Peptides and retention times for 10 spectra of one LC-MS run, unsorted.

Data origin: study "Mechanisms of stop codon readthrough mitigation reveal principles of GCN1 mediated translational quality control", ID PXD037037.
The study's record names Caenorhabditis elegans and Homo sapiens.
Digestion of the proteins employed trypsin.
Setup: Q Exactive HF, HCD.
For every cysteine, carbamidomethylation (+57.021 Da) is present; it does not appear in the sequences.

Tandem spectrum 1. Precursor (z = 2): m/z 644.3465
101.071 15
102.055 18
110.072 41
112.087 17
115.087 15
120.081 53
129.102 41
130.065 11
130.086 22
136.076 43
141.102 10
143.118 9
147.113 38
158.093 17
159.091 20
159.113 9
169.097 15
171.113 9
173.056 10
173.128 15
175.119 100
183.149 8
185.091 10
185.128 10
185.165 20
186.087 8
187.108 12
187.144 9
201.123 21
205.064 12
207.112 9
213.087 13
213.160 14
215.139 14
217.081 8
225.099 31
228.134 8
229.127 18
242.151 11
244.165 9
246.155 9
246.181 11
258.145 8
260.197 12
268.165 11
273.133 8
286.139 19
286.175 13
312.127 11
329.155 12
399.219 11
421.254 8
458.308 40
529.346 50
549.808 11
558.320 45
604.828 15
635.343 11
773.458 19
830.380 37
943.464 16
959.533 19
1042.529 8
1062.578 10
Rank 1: GDRWSLDLVAR
Match confidence: confident
Next best: none close
Assignments: 112.087 imm R-NH3 | 158.093 y1-NH3+ | 159.091 imm W | 173.056 b2+ | 175.119 y1+ | 229.127 y2-NH3+ | 246.155 y2+ | 312.127 b3-NH3+ | 329.155 b3+ | 458.308 y4+ | 549.808 y9-NH3++ | 558.320 y9++ | 635.343 parent-H2O++ | 773.458 y7+ | 830.380 b7+ | 943.464 b8+ | 959.533 y8+ | 1042.529 b9+
Elution time: 102.0 minutes

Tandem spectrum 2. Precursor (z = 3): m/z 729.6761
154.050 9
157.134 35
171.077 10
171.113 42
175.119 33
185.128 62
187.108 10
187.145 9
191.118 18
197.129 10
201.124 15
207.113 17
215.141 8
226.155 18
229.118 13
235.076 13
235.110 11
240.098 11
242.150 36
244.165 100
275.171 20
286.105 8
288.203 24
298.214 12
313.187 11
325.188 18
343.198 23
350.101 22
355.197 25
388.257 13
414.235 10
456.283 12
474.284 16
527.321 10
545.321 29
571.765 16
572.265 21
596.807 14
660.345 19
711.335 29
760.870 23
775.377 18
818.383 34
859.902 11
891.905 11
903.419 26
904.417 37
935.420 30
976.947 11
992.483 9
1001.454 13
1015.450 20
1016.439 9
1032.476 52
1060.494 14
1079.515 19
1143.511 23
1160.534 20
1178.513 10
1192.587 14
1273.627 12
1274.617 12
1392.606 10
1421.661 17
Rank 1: VAFSM[+15.9949]DVNDLSSFRNDEPK
Match confidence: confident
Next best: none close
Assignments: 171.113 b2+ | 187.108 y3++ | 226.155 y2-H2O+ | 244.165 y2+ | 350.101 internal SM[+15.9949]D | 355.197 y3-H2O+ | 596.807 y10++ | 711.335 y12++ | 760.870 y13++ | 818.383 y14++ | 859.902 y15-CH4SO++ | 891.905 y15++ | 903.419 y16-CH4SO++ | 935.420 y16++ | 992.483 y8+ | 1079.515 y9+ | 1178.513 b11-NH3+ | 1192.587 y10+ | 1421.661 y12+
Elution time: 108.4 minutes

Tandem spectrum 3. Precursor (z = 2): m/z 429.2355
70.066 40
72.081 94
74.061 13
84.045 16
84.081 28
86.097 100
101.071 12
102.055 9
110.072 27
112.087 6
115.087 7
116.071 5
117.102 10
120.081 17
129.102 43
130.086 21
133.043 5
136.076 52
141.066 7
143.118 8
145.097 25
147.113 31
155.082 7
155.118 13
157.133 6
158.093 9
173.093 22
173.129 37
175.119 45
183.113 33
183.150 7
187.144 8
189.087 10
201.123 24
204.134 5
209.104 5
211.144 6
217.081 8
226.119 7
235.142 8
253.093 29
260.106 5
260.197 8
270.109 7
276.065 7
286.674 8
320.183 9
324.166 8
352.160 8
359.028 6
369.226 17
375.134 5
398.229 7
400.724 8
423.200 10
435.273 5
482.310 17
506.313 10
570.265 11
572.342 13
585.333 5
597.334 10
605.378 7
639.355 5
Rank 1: HDVAFIR
Match confidence: confident
Next best: none close
Assignments: 72.081 imm V | 86.097 imm L/I | 110.072 imm H | 112.087 imm R-NH3 | 120.081 imm F | 158.093 y1-NH3+ | 175.119 y1+ | 253.093 b2+ | 324.166 a3+ | 352.160 b3+ | 423.200 b4+ | 435.273 y3+ | 506.313 y4+ | 570.265 b5+ | 605.378 y5+
Elution time: 50.0 minutes

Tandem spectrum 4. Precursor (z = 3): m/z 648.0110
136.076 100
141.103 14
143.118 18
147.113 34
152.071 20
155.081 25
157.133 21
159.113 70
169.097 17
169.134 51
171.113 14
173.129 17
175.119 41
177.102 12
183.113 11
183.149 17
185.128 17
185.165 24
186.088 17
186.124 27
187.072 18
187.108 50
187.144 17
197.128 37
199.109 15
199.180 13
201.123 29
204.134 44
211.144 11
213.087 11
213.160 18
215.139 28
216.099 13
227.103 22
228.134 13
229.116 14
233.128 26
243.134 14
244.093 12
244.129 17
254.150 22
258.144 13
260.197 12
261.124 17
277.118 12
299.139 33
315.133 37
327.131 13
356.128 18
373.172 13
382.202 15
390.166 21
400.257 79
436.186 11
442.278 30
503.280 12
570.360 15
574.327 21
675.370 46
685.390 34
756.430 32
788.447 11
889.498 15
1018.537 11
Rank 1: SVGEPGVQGLETLTAENLK
Match confidence: confident
Next best: none close
Assignments: 147.113 y1+ | 159.113 a2+ | 169.097 b2-H2O+ | 187.108 b2+ | 244.129 b3+ | 254.150 internal PGV | 260.197 y2+ | 315.133 internal AEN | 373.172 b4+ | 503.280 y4+ | 574.327 y5+ | 675.370 y6+ | 788.447 y7+ | 889.498 y8+ | 1018.537 y9+
Elution time: 134.7 minutes

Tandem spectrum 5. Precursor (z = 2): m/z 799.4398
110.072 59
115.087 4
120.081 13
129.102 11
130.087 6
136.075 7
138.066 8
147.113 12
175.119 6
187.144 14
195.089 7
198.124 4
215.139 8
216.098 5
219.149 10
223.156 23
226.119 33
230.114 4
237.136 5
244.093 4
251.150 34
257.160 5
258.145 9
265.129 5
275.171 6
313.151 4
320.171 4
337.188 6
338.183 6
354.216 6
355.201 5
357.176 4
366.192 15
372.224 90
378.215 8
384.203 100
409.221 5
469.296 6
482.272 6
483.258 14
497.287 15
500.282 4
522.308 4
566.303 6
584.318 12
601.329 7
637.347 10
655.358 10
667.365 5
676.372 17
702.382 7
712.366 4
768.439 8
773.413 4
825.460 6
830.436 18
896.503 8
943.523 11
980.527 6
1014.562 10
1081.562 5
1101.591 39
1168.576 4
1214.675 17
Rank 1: FVHLSALGATTQPQK
Match confidence: confident
Next best: none close
Assignments: 110.072 imm H | 120.081 imm F | 129.102 y1-H2O+ | 130.087 y1-NH3+ | 147.113 y1+ | 198.124 internal QP-CO | 219.149 a2+ | 223.156 internal HL-CO | 226.119 internal QP | 230.114 internal TQ | 237.136 internal VH | 251.150 internal HL | 257.160 y2-H2O+ | 258.145 y2-NH3+ | 275.171 y2+ | 320.171 internal HLS-H2O | 338.183 internal HLS | 354.216 y3-H2O+ | 355.201 y3-NH3+ | 366.192 b3-H2O+ | 372.224 y3+ | 384.203 b3+ | 409.221 internal HLSA | 469.296 a4+ | 482.272 y4-H2O+ | 483.258 y4-NH3+ | 497.287 b4+ | 500.282 y4+ | 566.303 b5-H2O+ | 584.318 b5+ | 601.329 y5+ | 637.347 b6-H2O+ | 655.358 b6+ | 667.365 y13-H2O++ | 676.372 y13++ | 702.382 y6+ | 768.439 b7+ | 773.413 y7+ | 825.460 b8+ | 830.436 y8+ | 896.503 b9+ | 943.523 y9+ | 1014.562 y10+ | 1101.591 y11+ | 1214.675 y12+
Elution time: 82.1 minutes

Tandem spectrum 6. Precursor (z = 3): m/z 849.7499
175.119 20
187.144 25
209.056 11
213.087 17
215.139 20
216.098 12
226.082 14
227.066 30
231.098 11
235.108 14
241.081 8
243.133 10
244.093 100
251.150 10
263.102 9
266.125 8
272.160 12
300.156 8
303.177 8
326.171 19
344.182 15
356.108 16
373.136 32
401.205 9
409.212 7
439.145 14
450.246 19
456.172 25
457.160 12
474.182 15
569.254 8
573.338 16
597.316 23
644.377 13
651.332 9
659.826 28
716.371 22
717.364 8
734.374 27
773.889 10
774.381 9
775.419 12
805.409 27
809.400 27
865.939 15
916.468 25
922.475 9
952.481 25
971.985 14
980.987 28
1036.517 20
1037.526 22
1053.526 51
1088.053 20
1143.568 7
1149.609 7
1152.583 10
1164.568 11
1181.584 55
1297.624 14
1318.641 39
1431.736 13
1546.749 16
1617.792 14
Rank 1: DQETLETLADLHQTFAHFFQR
Match confidence: confident
Next best: none close
Assignments: 175.119 y1+ | 187.144 internal TL-CO | 213.087 internal ET-H2O | 215.139 internal TL | 216.098 a2+ | 226.082 b2-H2O+ | 227.066 b2-NH3+ | 231.098 internal ET | 243.133 internal LE | 244.093 b2+ | 251.150 internal LH | 266.125 internal HQ | 300.156 internal LAD | 303.177 y2+ | 326.171 internal ETL-H2O | 344.182 internal ETL | 356.108 b3-NH3+ | 373.136 b3+ | 401.205 internal TLAD | 450.246 y3+ | 456.172 b4-H2O+ | 457.160 b4-NH3+ | 474.182 b4+ | 569.254 b5-H2O+ | 597.316 y4+ | 659.826 y10++ | 716.371 y11++ | 734.374 y5+ | 773.889 y12++ | 805.409 y6+ | 809.400 y13++ | 865.939 y14++ | 916.468 y15++ | 952.481 y7+ | 971.985 y16-H2O++ | 980.987 y16++ | 1037.526 y17++ | 1053.526 y8+ | 1088.053 y18++ | 1143.568 y19-H2O++ | 1152.583 y19++ | 1164.568 y9-NH3+ | 1181.584 y9+ | 1318.641 y10+ | 1431.736 y11+ | 1546.749 y12+ | 1617.792 y13+
Elution time: 143.0 minutes

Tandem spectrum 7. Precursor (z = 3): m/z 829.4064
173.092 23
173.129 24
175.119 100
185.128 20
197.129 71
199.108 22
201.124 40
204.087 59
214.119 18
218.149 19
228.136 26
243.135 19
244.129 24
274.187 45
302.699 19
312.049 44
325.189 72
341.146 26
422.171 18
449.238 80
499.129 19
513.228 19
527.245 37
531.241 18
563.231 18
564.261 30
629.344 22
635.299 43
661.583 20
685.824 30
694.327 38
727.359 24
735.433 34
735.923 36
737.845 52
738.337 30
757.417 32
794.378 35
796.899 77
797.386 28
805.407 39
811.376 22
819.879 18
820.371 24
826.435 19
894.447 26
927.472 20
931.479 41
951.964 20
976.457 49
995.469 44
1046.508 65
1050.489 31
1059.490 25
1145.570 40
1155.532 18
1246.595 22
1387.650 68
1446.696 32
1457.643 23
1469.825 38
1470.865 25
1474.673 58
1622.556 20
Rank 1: TAPVQSDTVISPENAGNGLADHHR
Match confidence: confident
Next best: none close
Assignments: 173.092 b2+ | 175.119 y1+ | 325.189 internal PVQ | 341.146 internal PEN | 449.238 y3+ | 527.245 internal PVQSD | 564.261 y4+ | 635.299 y5+ | 685.824 y13-NH3++ | 694.327 y13++ | 737.845 y14++ | 794.378 y15++ | 805.407 y7+ | 894.447 y17++ | 951.964 y18++ | 976.457 y9+ | 995.469 y19++ | 1050.489 y20-H2O++ | 1059.490 y20++ | 1387.650 y13+ | 1457.643 y14-NH3+ | 1474.673 y14+
Elution time: 73.1 minutes

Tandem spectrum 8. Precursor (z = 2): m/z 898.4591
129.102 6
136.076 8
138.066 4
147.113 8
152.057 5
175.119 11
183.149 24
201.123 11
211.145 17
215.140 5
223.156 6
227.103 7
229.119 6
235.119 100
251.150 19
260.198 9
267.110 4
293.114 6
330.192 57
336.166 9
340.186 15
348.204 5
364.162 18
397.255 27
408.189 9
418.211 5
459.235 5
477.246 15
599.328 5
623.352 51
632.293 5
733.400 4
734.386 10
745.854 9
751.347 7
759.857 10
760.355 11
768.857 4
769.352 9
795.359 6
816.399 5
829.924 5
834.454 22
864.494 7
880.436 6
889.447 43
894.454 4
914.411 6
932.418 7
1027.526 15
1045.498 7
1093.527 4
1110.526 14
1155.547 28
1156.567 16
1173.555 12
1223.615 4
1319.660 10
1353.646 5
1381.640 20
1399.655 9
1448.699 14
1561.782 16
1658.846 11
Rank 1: HPLEYEYLQPEHLK
Match confidence: confident
Next best: none close
Assignments: 129.102 y1-H2O+ | 136.076 imm Y | 147.113 y1+ | 183.149 internal PL-CO | 211.145 internal PL | 223.156 internal HL-CO | 227.103 internal PE | 235.119 b2+ | 251.150 internal HL | 260.198 y2+ | 267.110 internal EH | 293.114 internal EY | 330.192 b3-H2O+ | 340.186 internal PLE | 348.204 b3+ | 364.162 internal PEH | 397.255 y3+ | 459.235 b4-H2O+ | 477.246 b4+ | 623.352 y5+ | 632.293 internal PLEYE | 733.400 y6-H2O+ | 734.386 y6-NH3+ | 751.347 b6-H2O+ | 759.857 b12-H2O++ | 760.355 b12-H2O++ iso1 | 768.857 b12++ | 769.352 b6+ | 795.359 internal PLEYEY | 816.399 b13-H2O++ | 829.924 y13++ | 864.494 y7+ | 889.447 parent-H2O++ | 914.411 b7-H2O+ | 932.418 b7+ | 1045.498 b8+ | 1155.547 b9-H2O+ | 1173.555 b9+ | 1319.660 y10+ | 1381.640 b11-H2O+ | 1399.655 b11+ | 1448.699 y11+ | 1561.782 y12+ | 1658.846 y13+
Elution time: 83.0 minutes

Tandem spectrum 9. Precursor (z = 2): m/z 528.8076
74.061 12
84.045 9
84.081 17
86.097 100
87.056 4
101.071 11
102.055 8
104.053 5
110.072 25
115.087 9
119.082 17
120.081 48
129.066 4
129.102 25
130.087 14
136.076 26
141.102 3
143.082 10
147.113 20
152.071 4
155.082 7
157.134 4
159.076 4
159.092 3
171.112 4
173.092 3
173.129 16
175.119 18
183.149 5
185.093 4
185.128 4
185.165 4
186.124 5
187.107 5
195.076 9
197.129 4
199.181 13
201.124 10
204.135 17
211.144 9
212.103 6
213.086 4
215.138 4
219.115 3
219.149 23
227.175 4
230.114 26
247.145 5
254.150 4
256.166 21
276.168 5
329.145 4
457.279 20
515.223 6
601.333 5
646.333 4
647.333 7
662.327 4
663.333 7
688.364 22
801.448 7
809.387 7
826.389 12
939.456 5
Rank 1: AALLSGSPGVGK
Match confidence: confident
Next best: none close
Assignments: 84.081 imm K-NH3 | 86.097 imm L/I | 115.087 a2+ | 129.102 y1-H2O+ | 130.087 y1-NH3+ | 143.082 b2+ | 147.113 y1+ | 186.124 y2-H2O+ | 187.107 y2-NH3+ | 204.135 y2+ | 254.150 internal PGV | 256.166 b3+ | 329.145 internal SGSP | 457.279 y5+ | 601.333 y7+ | 688.364 y8+ | 801.448 y9+
Elution time: 63.9 minutes

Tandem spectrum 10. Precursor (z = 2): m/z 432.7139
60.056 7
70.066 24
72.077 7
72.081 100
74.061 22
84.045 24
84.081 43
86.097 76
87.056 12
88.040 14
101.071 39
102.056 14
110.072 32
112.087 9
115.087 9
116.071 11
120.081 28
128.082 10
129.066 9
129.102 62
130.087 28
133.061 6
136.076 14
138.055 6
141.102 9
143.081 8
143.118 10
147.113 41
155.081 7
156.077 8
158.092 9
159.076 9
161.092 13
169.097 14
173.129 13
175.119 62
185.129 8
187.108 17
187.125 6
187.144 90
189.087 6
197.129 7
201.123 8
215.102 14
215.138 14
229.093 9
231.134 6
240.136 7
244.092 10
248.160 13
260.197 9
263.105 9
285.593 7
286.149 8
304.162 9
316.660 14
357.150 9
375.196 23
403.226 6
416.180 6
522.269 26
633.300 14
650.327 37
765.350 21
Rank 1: VDQFAER
Match confidence: confident
Next best: none close
Assignments: 72.081 imm V | 84.045 imm E-H2O | 88.040 imm D | 101.071 imm Q | 102.056 imm E | 112.087 imm R-NH3 | 120.081 imm F | 158.092 y1-NH3+ | 175.119 y1+ | 187.108 a2+ | 215.102 b2+ | 286.149 y2-H2O+ | 304.162 y2+ | 316.660 y5-H2O++ | 375.196 y3+ | 522.269 y4+ | 633.300 y5-NH3+ | 650.327 y5+ | 765.350 y6+
Elution time: 25.9 minutes